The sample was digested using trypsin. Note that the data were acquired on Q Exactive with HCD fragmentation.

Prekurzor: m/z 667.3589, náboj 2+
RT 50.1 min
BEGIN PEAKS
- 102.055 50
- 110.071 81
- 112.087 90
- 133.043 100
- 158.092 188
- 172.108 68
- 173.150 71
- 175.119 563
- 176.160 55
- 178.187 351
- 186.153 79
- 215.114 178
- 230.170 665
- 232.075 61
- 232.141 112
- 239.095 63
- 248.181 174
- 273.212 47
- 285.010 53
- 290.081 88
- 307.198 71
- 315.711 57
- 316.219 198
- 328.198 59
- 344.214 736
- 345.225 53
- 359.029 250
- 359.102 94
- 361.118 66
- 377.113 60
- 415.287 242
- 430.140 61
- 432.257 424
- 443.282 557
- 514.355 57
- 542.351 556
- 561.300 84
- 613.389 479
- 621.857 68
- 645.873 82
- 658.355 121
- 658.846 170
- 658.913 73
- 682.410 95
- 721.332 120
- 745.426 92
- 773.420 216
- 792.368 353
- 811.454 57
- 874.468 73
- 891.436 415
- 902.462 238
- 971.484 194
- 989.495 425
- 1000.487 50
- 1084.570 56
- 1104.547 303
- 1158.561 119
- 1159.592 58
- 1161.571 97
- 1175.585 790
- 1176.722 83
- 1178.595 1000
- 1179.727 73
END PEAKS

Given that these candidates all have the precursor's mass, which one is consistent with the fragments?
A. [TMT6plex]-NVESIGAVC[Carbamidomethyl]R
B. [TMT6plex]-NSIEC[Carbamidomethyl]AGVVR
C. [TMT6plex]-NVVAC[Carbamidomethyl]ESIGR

Pick C, [TMT6plex]-NVVAC[Carbamidomethyl]ESIGR.

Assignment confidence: 99%
Explained peaks:
175.119  y1
232.141  y2
345.225  y3
432.257  y4
561.300  y5
721.332  y6
792.368  y7
891.436  y8
344.214  b1
443.282  b2
542.351  b3
613.389  b4
773.420  b5
902.462  b6
989.495  b7
1159.592  b9
158.092  y1-NH3
215.114  y2-NH3
328.198  y3-NH3
971.484  b7-H2O
1084.570  b8-H2O
316.219  a1
415.287  a2
514.355  a3
745.426  a5
874.468  a6
658.355  prec-H2O++
658.846  prec-NH3++
232.075  int AC[Carbamidomethyl]
290.081  int C[Carbamidomethyl]E
359.102  int C[Carbamidomethyl]ES-H2O
361.118  int AC[Carbamidomethyl]E
377.113  int C[Carbamidomethyl]ES
102.055  immonium E
112.087  immonium R-NH3
133.043  immonium C(cam)
230.170  intact tag